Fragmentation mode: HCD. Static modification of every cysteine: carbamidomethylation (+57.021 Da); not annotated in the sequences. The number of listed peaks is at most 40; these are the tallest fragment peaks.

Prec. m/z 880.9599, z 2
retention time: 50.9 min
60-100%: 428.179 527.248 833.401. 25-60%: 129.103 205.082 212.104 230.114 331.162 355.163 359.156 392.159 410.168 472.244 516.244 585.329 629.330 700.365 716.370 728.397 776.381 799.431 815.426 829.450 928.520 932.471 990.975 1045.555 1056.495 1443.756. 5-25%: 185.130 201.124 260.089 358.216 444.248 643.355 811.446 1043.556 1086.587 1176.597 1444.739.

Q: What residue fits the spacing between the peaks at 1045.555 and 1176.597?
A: The spacing comes out at 131.042. That corresponds to methionine (M), residue mass 131.040.

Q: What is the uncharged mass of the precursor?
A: The m/z less the proton mass (1.00728), all multiplied by 2, is 1759.905 Da.

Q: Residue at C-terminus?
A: Aspartate (D)

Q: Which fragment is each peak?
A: y2 +AD at 205.082; y7 at 776.381; y8 +G at 833.401; y9 +V at 932.471; y10 +L at 1045.555; y11 +M at 1176.597; b3 +GSD at 260.089; b4 +V at 359.156; b5 +I at 472.244; b6 +I at 585.329; b7 +M at 716.370; b8 +L at 829.450; b9 +V at 928.520; b14 at 1443.756; b8-H2O at 811.446; a4 at 331.162; a5 at 444.248; internal LA at 185.130; internal IIM at 358.216

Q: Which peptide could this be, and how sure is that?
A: GSDVIIMLVGNKTDLAD
Match probability: 0.99

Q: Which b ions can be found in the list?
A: b3, b4, b5, b6, b7, b8, b9 and b14.